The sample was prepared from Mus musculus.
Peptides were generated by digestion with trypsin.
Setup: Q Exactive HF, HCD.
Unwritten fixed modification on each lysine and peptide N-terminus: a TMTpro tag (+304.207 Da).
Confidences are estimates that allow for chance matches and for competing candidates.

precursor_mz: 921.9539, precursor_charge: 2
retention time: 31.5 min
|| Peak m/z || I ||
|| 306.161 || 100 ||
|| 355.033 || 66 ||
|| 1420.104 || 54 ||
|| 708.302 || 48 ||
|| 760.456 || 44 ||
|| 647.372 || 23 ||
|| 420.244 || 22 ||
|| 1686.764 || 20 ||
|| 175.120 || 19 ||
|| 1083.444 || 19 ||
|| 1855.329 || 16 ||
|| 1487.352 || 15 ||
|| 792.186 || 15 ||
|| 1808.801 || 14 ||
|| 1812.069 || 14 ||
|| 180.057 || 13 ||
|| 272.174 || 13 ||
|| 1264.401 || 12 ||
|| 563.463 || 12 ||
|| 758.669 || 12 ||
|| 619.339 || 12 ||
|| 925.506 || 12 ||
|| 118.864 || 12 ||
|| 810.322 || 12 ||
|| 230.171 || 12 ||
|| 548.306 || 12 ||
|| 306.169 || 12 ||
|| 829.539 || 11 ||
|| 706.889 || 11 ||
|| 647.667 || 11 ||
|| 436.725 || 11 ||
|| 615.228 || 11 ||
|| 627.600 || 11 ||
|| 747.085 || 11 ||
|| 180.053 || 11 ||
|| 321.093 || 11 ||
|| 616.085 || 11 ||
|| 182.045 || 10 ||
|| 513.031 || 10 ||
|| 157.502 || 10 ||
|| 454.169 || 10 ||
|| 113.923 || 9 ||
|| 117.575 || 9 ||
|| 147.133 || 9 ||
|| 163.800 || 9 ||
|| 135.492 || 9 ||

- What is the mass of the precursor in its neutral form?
  The neutral mass is 1841.893 Da, from (m/z − 1.00728) × 2.

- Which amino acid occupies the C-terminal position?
  Arginine (R).

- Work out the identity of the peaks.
  y1 +R at 175.120, y2 +M at 306.161, y6 at 708.302, y9 +YPD at 1083.444, b1 +D at 420.244, b2 +Q at 548.306, b3 +V at 647.372, b4 +I at 760.456, int(PDSAED) at 615.228

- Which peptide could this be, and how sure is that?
  DQVIYPDSAEDMR [99%]

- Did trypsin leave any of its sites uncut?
  No.